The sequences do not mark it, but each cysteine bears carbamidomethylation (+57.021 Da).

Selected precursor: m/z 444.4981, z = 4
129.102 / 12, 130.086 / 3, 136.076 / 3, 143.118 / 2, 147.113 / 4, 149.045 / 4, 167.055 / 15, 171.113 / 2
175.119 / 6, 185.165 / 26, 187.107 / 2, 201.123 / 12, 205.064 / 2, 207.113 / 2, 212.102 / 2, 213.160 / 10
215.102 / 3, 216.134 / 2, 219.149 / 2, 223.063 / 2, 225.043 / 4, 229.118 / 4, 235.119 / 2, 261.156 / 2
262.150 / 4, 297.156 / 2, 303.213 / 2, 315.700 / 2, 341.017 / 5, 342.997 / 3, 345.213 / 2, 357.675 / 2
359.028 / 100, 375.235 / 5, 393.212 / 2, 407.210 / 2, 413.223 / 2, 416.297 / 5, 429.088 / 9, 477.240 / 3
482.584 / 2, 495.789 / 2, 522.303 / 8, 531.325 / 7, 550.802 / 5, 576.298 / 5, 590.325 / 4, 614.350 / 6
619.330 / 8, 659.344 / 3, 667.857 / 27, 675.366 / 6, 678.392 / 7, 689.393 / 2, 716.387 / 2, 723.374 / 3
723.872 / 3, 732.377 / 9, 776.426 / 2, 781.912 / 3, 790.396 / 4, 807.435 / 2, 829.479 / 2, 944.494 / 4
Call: VLVEPHRHEGVFISR, 99%
Mods: none
Chemical formula: C80H127N25O21
Error: -0.3 ppm
Intensity explained: 33%
Backbone bonds with an ion: 12 of 14
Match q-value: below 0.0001
Taxon: Dicentrarchus labrax
Identified fragments: 175.119 (y1), 262.150 (y2), 375.235 (y3), 522.303 (y4), 678.392 (y6), 807.435 (y7), 944.494 (y8), 550.802 (y9(2+)), 619.330 (y10(2+)), 413.223 (y10(3+)), 667.857 (y11(2+)), 732.377 (y12(2+)), 781.912 (y13(2+)), 213.160 (b2), 659.344 (y11-17(2+)), 723.374 (y12-18(2+)), 185.165 (a2), 723.872 (y12-18(2+) iso1)

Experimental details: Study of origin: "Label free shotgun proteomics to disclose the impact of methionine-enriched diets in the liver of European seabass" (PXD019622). Source organism: Dicentrarchus labrax. The sample: material: liver; time: 85 days of feeding. The digesting enzyme was trypsin. Recorded on Q Exactive.